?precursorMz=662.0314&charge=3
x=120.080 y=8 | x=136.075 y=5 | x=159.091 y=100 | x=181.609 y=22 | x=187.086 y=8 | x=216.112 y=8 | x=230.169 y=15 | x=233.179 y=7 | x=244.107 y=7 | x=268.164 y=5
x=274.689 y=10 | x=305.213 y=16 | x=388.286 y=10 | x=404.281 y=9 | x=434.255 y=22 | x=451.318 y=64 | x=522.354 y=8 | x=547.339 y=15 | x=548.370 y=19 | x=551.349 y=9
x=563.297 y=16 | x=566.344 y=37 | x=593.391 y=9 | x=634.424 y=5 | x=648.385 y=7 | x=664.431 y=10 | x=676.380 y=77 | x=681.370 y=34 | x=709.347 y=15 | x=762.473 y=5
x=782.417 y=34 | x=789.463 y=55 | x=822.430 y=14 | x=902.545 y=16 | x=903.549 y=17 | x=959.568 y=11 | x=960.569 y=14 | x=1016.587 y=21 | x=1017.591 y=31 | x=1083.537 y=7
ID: (+304.21)-ELELLGGWTDDK(+304.21) (prob. 99%)
Modified residues: a TMTpro tag on the N-terminus and a TMTpro tag on K12; Chemical formula: C77[13C]14H144N16[15N]4O28; Calculated monoisotopic mass: 1983.0810 Da; Error: -4.3 ppm; Matched intensity: 67%; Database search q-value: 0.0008; Taxon: Homo sapiens; Order taken from the database: none
Marked peaks:
* 451.32 = y1
* 566.34 = y2
* 681.37 = y3
* 782.42 = y4
* 434.26 = b1
* 547.34 = b2
* 676.38 = b3
* 789.46 = b4
* 902.55 = b5
* 959.57 = b6
* 1016.59 = b7
* 648.39 = a3
* 216.11 = internal GW-CO
* 244.11 = internal GW
* 159.09 = imm. W
* 305.21 = cleaved tag
* 903.55 = b5 isotope

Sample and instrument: Biological source: Homo sapiens. Conditions of this sample: material: Merkel cell carcinoma cells. The digest was prepared with trypsin. Peptides were fragmented with HCD and the spectra were recorded on Orbitrap Eclipse.